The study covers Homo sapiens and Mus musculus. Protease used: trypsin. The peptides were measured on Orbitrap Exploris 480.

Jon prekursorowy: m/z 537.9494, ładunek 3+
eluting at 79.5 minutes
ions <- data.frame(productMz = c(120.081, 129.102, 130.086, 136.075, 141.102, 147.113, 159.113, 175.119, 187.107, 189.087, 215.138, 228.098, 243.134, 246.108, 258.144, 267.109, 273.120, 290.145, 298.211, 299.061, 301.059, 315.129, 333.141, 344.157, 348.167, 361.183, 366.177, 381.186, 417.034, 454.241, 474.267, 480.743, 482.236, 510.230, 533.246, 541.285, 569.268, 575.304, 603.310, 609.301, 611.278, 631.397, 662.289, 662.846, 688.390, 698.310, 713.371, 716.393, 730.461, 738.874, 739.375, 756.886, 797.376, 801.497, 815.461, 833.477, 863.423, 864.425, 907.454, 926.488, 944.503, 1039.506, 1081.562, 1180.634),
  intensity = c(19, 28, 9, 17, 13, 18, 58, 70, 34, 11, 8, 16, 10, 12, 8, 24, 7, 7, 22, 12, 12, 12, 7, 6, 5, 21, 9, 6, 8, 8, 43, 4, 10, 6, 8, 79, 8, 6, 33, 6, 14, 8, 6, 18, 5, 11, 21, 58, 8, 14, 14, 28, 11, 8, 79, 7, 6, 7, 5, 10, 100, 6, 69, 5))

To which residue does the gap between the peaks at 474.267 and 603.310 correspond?
A residue mass of 129.043, that of glutamate (E), matches the observed gap of 129.043.

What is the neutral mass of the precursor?
From (m/z − 1.00728) × 3 we get 1610.826 Da.

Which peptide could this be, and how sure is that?
VSTGSVHEVLELADR
Estimated probability: 99%

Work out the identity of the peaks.
159.113 [a2], 175.119 [y1], 187.107 [b2], 189.087 [internal-ST], 215.138 [internal-LE-CO], 228.098 [internal-STG-H2O], 243.134 [internal-LE], 246.108 [internal-STG], 267.109 [internal-HE], 273.120 [y2-NH3], 290.145 [y2], 333.141 [internal-STGS], 344.157 [y3-NH3], 348.167 [internal-VHE-H2O], 361.183 [y3], 366.177 [internal-VHE], 381.186 [internal-GSVH], 474.267 [y4], 541.285 [y9++], 603.310 [y5], 662.846 [y12++], 713.371 [y13++], 716.393 [y6], 756.886 [y14++], 797.376 [b8], 815.461 [y7], 926.488 [y8-H2O], 944.503 [y8], 1081.562 [y9], 1180.634 [y10]

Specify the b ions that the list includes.
b2 and b8.